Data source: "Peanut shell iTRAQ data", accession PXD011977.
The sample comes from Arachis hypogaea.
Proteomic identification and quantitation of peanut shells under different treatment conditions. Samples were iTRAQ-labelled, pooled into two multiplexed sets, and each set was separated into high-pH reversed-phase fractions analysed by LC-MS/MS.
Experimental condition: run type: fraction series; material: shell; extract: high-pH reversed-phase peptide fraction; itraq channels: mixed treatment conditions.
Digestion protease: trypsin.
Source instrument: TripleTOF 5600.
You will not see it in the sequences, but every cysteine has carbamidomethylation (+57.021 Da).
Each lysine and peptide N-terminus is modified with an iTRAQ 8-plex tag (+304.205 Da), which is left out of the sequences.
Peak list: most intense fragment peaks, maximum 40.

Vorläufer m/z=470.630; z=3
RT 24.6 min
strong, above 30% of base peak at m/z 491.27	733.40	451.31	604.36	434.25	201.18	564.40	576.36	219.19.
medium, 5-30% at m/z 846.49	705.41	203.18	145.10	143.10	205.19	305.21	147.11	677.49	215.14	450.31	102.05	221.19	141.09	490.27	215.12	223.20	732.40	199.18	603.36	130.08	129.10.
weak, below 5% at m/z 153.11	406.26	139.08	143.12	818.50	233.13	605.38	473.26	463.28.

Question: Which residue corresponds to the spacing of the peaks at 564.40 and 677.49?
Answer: It works out to 113.09, which fits leucine or isoleucine (L/I) (residue mass 113.08).

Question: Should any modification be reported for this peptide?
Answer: No, none to report.

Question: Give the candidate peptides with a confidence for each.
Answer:
1. EGLELLK 0.99

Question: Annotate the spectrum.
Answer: 102.05 -> imm. E; 406.26 -> a1; 434.25 -> b1; 451.31 -> y1; 463.28 -> a2; 473.26 -> b2-H2O; 491.27 -> b2; 564.40 -> y2; 576.36 -> a3; 604.36 -> b3; 677.49 -> y3; 705.41 -> a4; 733.40 -> b4; 846.49 -> b5

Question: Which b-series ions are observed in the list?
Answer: b1, b2, b3, b4 and b5.

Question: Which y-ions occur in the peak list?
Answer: y1, y2 and y3.

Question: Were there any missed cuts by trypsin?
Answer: None were missed.

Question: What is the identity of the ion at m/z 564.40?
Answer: m/z: 564.40 | Ion: y2 | Description: the last 2 residues (LK), charge 1+